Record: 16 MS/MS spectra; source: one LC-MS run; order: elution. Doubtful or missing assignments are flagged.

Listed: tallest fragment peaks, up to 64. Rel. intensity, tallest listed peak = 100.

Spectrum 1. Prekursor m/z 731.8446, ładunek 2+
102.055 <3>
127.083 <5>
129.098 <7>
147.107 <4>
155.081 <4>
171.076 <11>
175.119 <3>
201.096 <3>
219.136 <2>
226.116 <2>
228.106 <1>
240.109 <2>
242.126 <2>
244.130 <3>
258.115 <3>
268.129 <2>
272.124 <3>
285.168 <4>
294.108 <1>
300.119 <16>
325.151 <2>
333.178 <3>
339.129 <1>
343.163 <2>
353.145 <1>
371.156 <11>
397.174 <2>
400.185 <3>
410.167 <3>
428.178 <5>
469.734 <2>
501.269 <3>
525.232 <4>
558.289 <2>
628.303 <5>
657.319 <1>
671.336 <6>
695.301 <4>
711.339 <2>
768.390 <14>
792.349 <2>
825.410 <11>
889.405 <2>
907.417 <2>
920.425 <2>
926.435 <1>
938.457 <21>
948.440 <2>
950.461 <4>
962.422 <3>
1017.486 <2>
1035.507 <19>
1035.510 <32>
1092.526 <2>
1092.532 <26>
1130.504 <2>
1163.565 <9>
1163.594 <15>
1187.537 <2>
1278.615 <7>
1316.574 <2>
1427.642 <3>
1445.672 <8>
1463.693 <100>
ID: TGETGASGPPGFAGEK (prob. 0.40)
Neutral mass: 1461.675 Da
Peak annotations: 333.18 = y3 +GEK; 1017.49 = y11; 1130.50 = b13; 1187.54 = b14 +G; 1316.57 = b15 +E; 371.16 = b4-H2O; 428.18 = b5-H2O; 102.06 = immonium E

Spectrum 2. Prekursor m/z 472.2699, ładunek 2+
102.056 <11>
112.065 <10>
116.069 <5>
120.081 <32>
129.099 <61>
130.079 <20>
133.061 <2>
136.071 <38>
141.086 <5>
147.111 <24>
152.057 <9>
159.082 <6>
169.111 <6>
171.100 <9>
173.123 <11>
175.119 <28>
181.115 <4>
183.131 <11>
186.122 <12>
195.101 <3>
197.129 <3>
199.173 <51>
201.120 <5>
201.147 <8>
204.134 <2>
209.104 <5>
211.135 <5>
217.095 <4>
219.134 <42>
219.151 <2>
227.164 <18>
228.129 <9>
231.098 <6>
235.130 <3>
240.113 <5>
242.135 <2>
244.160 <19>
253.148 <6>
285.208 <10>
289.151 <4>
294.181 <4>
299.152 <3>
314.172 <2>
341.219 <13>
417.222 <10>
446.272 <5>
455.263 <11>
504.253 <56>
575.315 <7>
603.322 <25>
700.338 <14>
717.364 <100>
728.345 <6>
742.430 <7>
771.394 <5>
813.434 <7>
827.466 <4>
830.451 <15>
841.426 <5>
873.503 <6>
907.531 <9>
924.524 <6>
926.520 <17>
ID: LLNVSGNAR (prob. 0.98)
Backbone bonds with an ion: 6 of 8; Neutral mass: 942.525 Da
Peak annotations: 175.12 = y1 +R; 417.22 = y4 +GNA; 504.25 = y5 +S; 603.32 = y6 +V; 717.36 = y7 +N; 830.45 = y8 +L; 341.22 = b3 +LLN; 700.34 = y7-NH3

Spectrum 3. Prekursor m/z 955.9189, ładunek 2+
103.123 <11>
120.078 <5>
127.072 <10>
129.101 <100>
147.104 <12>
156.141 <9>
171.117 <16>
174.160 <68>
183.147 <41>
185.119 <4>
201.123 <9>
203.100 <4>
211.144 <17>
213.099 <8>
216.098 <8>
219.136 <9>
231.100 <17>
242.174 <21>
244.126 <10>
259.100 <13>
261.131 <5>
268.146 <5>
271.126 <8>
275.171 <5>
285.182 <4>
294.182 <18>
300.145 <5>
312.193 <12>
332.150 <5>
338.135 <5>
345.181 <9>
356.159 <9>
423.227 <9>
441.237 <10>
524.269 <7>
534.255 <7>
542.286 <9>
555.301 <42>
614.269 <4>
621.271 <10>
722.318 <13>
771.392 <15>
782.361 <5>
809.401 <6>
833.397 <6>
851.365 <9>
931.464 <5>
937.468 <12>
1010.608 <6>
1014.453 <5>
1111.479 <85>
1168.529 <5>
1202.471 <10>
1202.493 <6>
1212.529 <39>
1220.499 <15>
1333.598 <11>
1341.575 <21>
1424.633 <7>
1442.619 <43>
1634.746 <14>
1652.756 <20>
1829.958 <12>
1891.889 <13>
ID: EEPITETPYETSEEEK (prob. 0.98)
Backbone bonds with an ion: 8 of 15; Neutral mass: 1909.823 Da
Peak annotations: 621.27 = y5; 722.32 = y6 +T; 851.37 = y7 +E; 1111.48 = y9 +PY; 1212.53 = y10 +T; 1341.58 = y11 +E; 1442.62 = y12 +T; 1652.76 = y14 +PI; 129.10 = y1-H2O; 1634.75 = y14-H2O; 338.14 = b3-H2O; 782.36 = b7-H2O; 231.10 = a2; 294.18 = int. PIT-H2O; 312.19 = int. PIT; 441.24 = int. EPIT; 542.29 = int. PITET

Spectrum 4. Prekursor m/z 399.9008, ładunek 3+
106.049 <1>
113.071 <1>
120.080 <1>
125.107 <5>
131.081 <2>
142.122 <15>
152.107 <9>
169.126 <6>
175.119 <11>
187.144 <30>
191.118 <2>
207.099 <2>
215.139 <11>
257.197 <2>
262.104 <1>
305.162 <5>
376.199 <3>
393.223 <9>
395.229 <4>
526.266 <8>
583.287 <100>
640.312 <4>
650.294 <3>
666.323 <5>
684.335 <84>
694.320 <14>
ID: unidentified
Neutral mass: 1196.681 Da

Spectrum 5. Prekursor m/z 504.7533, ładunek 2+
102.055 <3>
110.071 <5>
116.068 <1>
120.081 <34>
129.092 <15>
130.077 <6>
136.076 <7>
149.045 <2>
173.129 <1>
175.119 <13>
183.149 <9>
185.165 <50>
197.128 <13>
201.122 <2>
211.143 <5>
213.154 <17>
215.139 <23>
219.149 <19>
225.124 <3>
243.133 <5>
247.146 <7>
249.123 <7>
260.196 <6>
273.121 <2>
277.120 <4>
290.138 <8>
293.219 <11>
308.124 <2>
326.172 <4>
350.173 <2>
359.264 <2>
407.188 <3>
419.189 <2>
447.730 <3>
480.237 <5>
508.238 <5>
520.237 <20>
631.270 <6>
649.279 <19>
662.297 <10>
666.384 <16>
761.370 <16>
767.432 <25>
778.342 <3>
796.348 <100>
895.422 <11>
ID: LVFETEDR (prob. 0.99)
Backbone bonds with an ion: 6 of 7; Neutral mass: 1007.492 Da
Peak annotations: 175.12 = y1 +R; 419.19 = y3 +ED; 520.24 = y4 +T; 649.28 = y5 +E; 796.35 = y6 +F; 895.42 = y7 +V; 273.12 = y2-NH3; 631.27 = y5-H2O; 778.34 = y6-H2O; 185.17 = a2; 219.15 = int. VF-CO; 247.15 = int. VF; 249.12 = int. FE-CO; 277.12 = int. FE; 102.06 = immonium E; 120.08 = immonium F

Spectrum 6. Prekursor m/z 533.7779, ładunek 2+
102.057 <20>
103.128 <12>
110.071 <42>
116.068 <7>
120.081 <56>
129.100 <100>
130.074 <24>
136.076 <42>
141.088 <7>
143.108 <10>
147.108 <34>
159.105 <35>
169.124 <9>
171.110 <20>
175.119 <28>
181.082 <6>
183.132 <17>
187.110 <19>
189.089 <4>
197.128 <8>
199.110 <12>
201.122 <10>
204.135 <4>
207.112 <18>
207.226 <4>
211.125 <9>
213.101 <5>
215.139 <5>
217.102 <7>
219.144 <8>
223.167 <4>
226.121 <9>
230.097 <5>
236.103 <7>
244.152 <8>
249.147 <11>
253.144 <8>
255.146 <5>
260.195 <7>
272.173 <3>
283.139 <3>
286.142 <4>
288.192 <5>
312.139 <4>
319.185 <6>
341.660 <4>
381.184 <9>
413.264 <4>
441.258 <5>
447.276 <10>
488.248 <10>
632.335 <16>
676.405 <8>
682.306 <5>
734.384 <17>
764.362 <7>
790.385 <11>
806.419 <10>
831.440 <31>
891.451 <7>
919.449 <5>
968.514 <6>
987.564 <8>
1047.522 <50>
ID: no reliable match
Neutral mass: 1065.541 Da

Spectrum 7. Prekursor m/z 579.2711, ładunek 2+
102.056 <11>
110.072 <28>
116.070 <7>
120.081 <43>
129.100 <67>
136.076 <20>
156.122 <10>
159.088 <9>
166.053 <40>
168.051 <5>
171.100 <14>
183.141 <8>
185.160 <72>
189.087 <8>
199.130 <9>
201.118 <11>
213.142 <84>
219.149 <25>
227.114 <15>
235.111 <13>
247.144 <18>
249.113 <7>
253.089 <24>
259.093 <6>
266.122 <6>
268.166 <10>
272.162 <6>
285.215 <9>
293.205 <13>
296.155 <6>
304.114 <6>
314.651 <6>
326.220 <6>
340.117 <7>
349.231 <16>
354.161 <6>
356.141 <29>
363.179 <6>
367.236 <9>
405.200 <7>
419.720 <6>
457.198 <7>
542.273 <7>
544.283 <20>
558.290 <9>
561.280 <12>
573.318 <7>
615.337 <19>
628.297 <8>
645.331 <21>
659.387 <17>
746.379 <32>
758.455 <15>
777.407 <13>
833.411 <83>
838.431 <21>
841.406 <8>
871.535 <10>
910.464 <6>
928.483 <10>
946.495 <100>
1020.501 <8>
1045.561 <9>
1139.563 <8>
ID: not identified
Neutral mass: 1156.528 Da

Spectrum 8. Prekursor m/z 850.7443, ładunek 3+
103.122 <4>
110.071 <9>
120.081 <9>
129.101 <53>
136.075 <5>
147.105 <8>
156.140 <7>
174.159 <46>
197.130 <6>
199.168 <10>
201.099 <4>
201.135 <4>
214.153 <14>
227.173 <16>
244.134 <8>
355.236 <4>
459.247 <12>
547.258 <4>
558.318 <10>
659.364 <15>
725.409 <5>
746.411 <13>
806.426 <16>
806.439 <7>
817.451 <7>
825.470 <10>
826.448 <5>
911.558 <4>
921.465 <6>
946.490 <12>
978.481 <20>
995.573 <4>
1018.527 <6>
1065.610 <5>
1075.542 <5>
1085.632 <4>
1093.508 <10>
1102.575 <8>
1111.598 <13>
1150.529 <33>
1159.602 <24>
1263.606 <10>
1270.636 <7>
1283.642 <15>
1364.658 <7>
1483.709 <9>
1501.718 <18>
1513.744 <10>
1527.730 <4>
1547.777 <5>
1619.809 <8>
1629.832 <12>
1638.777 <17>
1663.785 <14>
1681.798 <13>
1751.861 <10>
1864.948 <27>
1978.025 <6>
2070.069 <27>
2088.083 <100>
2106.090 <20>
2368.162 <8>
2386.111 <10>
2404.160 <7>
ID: unassigned
Neutral mass: 2549.211 Da

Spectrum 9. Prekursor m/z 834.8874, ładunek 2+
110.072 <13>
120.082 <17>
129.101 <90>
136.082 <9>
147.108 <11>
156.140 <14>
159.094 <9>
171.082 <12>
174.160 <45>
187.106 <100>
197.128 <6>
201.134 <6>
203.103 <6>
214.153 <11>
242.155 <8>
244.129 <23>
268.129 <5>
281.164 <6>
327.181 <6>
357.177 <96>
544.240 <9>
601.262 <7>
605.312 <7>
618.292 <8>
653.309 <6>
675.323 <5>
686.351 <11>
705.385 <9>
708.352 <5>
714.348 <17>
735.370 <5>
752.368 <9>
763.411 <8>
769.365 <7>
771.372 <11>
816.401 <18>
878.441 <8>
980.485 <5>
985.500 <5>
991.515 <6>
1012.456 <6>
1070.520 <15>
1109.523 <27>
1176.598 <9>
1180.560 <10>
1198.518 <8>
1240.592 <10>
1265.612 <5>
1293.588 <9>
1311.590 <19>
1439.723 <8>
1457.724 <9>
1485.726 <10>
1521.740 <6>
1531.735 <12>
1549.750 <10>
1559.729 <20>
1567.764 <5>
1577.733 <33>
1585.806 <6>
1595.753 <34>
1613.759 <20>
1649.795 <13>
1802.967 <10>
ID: not identified
Neutral mass: 1667.760 Da

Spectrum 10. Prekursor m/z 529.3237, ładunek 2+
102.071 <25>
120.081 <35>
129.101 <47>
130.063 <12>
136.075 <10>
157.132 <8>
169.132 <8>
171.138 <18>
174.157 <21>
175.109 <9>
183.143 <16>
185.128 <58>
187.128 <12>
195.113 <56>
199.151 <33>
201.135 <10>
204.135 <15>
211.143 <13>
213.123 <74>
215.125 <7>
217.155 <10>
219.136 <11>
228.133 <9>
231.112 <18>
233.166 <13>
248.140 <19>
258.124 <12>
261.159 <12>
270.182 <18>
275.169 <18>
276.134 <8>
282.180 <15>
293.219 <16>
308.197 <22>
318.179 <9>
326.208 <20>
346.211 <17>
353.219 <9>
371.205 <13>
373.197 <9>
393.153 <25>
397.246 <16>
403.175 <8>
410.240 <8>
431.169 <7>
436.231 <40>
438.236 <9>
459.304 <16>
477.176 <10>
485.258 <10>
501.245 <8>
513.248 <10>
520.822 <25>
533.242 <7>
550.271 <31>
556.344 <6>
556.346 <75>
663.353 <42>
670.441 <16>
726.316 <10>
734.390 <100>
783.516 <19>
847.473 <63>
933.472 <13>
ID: no reliable match
Neutral mass: 1056.633 Da

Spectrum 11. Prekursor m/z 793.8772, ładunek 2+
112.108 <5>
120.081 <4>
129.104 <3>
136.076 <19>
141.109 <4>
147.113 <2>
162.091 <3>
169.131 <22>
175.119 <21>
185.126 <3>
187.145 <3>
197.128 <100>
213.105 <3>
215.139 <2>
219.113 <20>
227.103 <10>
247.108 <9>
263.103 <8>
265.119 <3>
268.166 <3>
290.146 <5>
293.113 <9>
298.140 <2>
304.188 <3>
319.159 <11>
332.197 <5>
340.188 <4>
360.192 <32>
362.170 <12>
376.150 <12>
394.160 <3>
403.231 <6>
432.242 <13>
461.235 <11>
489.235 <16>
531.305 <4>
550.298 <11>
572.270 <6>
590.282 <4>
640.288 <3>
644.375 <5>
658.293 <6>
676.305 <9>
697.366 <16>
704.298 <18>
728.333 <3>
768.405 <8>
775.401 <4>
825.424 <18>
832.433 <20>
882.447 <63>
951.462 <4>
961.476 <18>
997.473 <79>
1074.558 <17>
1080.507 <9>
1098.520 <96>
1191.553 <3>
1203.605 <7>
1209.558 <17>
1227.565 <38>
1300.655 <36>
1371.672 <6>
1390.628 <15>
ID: no reliable match
Neutral mass: 1585.740 Da

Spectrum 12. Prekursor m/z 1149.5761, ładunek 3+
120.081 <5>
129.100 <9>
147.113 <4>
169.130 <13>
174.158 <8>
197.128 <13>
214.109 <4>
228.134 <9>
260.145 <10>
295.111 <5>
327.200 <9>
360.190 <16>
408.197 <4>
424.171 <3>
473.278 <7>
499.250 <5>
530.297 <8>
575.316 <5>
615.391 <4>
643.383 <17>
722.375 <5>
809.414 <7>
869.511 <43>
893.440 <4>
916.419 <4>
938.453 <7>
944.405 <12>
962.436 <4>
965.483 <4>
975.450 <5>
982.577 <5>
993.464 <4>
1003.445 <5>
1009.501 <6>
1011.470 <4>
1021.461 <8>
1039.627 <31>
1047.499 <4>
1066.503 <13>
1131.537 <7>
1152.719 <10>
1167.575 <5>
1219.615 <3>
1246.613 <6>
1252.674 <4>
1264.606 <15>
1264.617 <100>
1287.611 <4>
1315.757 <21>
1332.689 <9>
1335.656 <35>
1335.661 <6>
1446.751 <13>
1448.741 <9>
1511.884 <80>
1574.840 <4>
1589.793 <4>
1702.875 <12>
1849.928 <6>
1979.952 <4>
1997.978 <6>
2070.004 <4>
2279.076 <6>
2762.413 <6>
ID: not identified
Neutral mass: 3445.706 Da

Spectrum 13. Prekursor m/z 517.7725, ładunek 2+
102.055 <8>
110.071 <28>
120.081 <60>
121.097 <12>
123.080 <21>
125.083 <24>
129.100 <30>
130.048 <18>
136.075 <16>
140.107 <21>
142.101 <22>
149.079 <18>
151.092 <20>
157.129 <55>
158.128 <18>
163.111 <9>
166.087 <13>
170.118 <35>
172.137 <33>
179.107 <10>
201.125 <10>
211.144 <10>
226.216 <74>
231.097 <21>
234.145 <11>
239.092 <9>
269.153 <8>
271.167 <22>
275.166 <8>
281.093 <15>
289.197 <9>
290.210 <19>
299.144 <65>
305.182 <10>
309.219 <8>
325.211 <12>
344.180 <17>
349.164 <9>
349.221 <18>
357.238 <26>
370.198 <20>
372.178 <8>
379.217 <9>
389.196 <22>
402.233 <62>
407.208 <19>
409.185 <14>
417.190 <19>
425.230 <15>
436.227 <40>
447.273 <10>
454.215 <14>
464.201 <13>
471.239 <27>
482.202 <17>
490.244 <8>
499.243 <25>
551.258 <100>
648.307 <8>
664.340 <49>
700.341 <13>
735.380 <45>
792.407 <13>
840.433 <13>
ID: ELQLSTESK (prob. 0.50)
Neutral mass: 1033.530 Da
Peak annotations: 234.15 = y2 +SK; 551.26 = y5 +STE; 664.34 = y6 +L; 792.41 = y7 +Q; 102.06 = a1

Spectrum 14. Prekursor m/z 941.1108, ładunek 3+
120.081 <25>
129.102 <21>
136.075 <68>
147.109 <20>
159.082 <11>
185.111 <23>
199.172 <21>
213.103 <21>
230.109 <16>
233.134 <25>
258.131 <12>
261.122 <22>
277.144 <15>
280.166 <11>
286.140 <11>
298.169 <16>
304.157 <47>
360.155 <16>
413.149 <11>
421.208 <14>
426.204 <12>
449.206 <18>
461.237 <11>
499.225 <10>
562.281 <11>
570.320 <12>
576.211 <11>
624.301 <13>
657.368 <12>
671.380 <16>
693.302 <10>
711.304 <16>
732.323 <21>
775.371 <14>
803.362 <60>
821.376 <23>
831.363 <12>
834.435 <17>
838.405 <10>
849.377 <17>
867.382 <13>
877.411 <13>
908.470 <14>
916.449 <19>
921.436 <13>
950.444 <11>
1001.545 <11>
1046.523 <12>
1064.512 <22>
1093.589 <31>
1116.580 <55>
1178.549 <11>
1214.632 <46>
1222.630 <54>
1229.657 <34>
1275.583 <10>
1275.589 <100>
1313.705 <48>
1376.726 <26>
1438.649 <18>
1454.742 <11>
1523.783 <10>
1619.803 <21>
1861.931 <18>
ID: none found
Neutral mass: 2820.311 Da

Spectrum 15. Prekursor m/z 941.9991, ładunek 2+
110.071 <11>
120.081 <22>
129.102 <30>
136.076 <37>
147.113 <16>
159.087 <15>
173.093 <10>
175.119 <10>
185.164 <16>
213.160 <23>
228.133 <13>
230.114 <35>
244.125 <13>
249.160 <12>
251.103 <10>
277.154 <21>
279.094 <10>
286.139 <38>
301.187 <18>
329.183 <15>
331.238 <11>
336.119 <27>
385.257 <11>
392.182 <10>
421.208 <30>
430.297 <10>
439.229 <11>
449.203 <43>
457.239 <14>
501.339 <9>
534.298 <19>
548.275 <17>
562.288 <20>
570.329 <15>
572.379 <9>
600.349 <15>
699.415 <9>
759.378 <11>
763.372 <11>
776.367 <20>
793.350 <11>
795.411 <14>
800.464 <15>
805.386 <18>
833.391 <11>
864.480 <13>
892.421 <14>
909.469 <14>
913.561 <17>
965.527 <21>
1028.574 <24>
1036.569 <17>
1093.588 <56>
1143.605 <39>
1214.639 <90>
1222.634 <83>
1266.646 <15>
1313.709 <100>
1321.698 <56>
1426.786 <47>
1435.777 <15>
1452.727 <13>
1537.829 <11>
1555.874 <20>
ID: not identified
Neutral mass: 1881.984 Da

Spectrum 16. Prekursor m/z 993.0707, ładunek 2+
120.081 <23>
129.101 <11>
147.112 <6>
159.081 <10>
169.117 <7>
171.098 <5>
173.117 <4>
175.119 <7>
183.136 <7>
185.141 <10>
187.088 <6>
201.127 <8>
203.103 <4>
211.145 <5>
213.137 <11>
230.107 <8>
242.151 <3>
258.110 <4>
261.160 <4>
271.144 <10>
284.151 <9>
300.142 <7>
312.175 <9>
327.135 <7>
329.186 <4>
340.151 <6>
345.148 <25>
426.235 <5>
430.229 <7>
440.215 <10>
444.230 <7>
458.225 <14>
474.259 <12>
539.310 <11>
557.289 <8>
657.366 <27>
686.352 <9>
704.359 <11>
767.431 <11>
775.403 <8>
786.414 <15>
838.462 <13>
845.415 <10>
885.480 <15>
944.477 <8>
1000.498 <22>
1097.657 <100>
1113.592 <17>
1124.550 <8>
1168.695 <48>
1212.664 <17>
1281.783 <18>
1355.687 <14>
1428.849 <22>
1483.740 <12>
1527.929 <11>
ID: SAADIVFLAPGLSAIIDALK (prob. 0.90)
Backbone bonds with an ion: 6 of 19; Neutral mass: 1984.127 Da
Peak annotations: 147.11 = y1 +K; 1097.66 = y11; 1168.70 = y12 +A; 1281.78 = y13 +L; 1428.85 = y14 +F; 1527.93 = y15 +V; 458.23 = b5; 557.29 = b6 +V; 704.36 = b7 +F; 129.10 = y1-H2O; 327.14 = b4-H2O; 440.22 = b5-H2O; 686.35 = b7-H2O; 430.23 = a5; 258.11 = int. AAD; 261.16 = int. FL; 426.24 = int. PGLSA; 120.08 = immonium F

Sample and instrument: Digestion: trypsin.